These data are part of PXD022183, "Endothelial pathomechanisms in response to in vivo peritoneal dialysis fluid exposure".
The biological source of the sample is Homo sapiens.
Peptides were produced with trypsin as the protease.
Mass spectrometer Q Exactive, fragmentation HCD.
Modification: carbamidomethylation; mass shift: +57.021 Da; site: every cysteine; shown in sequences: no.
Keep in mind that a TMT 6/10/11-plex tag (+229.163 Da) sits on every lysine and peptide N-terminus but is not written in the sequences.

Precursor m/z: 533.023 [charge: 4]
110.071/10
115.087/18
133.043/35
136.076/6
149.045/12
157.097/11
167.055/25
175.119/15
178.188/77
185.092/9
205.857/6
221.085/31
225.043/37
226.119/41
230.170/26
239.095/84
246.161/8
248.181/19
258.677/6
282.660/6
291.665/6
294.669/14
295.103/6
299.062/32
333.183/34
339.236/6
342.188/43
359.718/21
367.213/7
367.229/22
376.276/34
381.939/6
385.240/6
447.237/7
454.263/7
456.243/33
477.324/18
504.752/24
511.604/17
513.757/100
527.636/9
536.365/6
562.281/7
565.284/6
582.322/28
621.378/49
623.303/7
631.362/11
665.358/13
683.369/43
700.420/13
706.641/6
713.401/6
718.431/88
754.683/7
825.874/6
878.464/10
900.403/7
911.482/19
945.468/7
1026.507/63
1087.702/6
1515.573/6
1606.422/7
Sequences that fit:
1. HSQTIDDPQCPSGTK, high, 99%
Mods: only the fixed ones
Theoretical neutral mass: 2128.0625 Da
Bonds covered: 12 of 14
Order not shown by the fragments: I5-D6, S12-G13
Fragment matches:
376.28	y1
477.32	y2
621.38	y4
718.43	y5
359.72	y5 2+
878.46	y6
367.23	b1
454.26	b2
582.32	b3
291.67	b3 2+
683.37	b4
342.19	b4 2+
911.48	b6
456.24	b6 2+
1026.51	b7
513.76	b7 2+
562.28	b8 2+
700.42	y5-H2O
282.66	b3-H2O 2+
665.36	b4-H2O
333.18	b4-H2O 2+
447.24	b6-H2O 2+
504.75	b7-H2O 2+
339.24	a1
157.10	int PS-CO
185.09	int PS
226.12	int PQ
110.07	imm H
133.04	imm C(cam)
230.17	cleaved tag